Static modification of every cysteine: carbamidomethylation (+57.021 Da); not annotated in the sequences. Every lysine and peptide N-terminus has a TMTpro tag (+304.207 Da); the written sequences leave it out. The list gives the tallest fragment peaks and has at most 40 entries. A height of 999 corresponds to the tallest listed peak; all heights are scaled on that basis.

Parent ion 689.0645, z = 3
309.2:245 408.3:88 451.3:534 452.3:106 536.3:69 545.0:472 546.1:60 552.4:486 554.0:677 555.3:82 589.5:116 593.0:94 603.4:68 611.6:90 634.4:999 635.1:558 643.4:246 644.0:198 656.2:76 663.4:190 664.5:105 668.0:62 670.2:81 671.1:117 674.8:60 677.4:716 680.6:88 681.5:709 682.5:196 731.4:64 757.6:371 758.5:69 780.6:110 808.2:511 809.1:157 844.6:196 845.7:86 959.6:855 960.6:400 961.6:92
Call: GQIQLDPQTVETK (confidence 0.99)
Modifications: only the fixed ones
Theoretical neutral mass: 2064.1712 Da
Matched intensity: 68%
Cleavages seen: 9 of 12
Protein: Active breakpoint cluster region-related protein (ABR, Q12979)
Residues whose order the peaks leave open: G1-I3, P7-Q8
Identified fragments: 451.3 is y1; 452.3 is y1 iso1; 552.4 is y2; 554.0 is y7^2; 593.0 is b8^2; 603.4 is b3; 611.6 is y8^2; 634.4 is b9-H2O^2; 643.4 is b9^2; 663.4 is y3-H2O; 664.5 is y3-H2O iso1; 668.0 is y9^2; 681.5 is y3; 682.5 is y3 iso1; 731.4 is b4; 757.6 is b11^2; 780.6 is y4; 808.2 is b12^2; 844.6 is b5; 845.7 is b5 iso1; 959.6 is b6; 960.6 is b6 iso1

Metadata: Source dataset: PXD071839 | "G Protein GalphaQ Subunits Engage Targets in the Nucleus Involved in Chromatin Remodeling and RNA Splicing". Species: Homo sapiens. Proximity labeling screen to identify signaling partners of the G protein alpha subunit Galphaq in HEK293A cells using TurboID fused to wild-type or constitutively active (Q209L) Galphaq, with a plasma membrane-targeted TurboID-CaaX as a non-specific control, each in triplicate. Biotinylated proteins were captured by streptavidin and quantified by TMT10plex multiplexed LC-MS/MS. Sample conditions: strain: HEK293A; material: cells; extract: streptavidin pulldown of biotinylated proteins; multiplexed conditions: Galphaq(Q209L)-TurboID, Galphaq(wild type)-TurboID, TurboID-CaaX control. The protease here was trypsin. Mass spectrometer Orbitrap Fusion, fragmentation CID. Expect fragment mass errors of up to 0.5 m/z.